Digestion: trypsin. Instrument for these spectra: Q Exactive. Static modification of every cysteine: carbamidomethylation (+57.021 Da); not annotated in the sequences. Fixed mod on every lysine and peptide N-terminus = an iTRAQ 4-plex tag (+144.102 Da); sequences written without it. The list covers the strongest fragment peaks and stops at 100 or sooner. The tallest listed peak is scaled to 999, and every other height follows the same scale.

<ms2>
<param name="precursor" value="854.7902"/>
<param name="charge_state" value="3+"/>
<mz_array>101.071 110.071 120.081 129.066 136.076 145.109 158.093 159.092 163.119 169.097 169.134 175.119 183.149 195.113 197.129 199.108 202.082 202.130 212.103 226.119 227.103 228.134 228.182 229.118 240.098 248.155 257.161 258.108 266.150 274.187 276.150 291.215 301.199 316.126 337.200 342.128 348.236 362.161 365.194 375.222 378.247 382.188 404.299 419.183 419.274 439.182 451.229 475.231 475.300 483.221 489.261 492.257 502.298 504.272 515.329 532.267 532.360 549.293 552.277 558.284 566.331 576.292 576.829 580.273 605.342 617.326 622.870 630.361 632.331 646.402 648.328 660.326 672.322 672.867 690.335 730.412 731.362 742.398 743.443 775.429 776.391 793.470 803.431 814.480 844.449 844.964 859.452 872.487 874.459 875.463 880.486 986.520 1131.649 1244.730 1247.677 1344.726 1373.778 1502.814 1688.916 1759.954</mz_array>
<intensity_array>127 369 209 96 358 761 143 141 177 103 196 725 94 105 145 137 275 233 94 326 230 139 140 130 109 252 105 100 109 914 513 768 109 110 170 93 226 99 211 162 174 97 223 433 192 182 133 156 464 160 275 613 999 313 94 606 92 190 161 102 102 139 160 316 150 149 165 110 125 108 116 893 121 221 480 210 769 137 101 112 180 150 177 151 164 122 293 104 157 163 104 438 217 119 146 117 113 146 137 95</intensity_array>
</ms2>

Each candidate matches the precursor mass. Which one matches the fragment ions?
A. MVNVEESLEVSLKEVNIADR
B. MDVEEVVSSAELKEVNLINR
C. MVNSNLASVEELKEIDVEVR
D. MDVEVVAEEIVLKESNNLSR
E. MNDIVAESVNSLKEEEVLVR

MVNSNLASVEELKEIDVEVR, candidate C.

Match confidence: almost certain
What each peak is:
y1 175.119
y2 274.187
y4 502.298
y5 617.326
y6 730.412
y7 859.452
y8 1131.649
y8(2+) 566.331
y9 1244.730
y9(2+) 622.870
y10 1373.778
y11 1502.814
y13 1688.916
y13(2+) 844.964
y14 1759.954
y14(2+) 880.486
b1 276.150
b2 375.222
b3 489.261
b4 576.292
b5 690.335
b7 874.459
y1-NH3 158.093
y2-NH3 257.161
b4-H2O 558.284
b5-H2O 672.322
a1 248.155
int NSN 316.126
int ELK 515.329
int KEID 630.361
intact tag 145.109
b7 isotope 875.463